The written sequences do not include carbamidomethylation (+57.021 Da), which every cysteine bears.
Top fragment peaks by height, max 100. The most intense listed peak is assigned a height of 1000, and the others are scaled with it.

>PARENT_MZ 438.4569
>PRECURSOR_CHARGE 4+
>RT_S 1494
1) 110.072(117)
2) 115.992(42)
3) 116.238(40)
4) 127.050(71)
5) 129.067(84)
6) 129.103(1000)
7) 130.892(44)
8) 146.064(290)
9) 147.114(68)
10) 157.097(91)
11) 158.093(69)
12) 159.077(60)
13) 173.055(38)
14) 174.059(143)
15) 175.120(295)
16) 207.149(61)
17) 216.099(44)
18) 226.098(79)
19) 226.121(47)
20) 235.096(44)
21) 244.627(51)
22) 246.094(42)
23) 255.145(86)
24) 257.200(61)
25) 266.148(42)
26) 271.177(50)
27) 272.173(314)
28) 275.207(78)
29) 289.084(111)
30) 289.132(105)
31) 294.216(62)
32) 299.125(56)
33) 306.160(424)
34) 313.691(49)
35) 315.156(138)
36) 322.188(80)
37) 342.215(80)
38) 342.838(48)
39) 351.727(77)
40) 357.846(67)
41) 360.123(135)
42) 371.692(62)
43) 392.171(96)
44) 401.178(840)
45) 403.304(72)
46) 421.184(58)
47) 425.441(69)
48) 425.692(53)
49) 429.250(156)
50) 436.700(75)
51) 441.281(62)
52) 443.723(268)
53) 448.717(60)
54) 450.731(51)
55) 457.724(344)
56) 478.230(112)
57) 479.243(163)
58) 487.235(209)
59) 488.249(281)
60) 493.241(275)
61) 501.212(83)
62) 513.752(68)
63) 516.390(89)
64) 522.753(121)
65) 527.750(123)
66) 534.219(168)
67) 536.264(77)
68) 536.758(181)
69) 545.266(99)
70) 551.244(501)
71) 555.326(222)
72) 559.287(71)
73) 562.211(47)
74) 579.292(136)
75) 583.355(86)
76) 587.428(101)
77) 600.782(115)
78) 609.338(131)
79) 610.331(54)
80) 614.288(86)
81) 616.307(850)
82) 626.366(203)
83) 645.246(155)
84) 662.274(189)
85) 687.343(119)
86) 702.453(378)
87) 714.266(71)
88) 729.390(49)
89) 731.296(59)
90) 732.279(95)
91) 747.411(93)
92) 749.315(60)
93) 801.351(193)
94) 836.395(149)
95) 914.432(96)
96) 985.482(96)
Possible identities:
- GDKGDRGDIASQNMMR	very strong
Modified residues: none
Precursor mass error: +5.6 ppm
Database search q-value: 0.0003
Source protein: Collagen alpha-1(XII) chain isoform X1 (COL12A1, A0ABM5GDJ7)
Location: 2894-2909
Residues the ladder does not order: G1-D2, K3-R6, G7-D8, N13-M14
Labelled peaks:
  401.178 b8^2
  551.244 y4
  306.160 y2
  457.724 b9^2
  175.120 y1
  493.241 b10^2
  801.351 b8
  662.274 y5-NH3
  536.758 b11^2
  534.219 y4-NH3
  315.156 b6^2
  527.750 b11-H2O^2
  600.782 b12^2
  289.132 y2-NH3
  985.482 b10
  914.432 b9
  392.171 b8-H2O^2
  158.093 y1-NH3
  749.315 y6-NH3
  448.717 b9-H2O^2
  173.055 b2

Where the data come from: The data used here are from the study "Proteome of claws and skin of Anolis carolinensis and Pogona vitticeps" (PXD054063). The study covers Anolis carolinensis and Pogona vitticeps. Conditions of this sample: material: back skin. Proteins were subjected to digestion with trypsin. Run on Orbitrap Exploris 480, fragmented with HCD.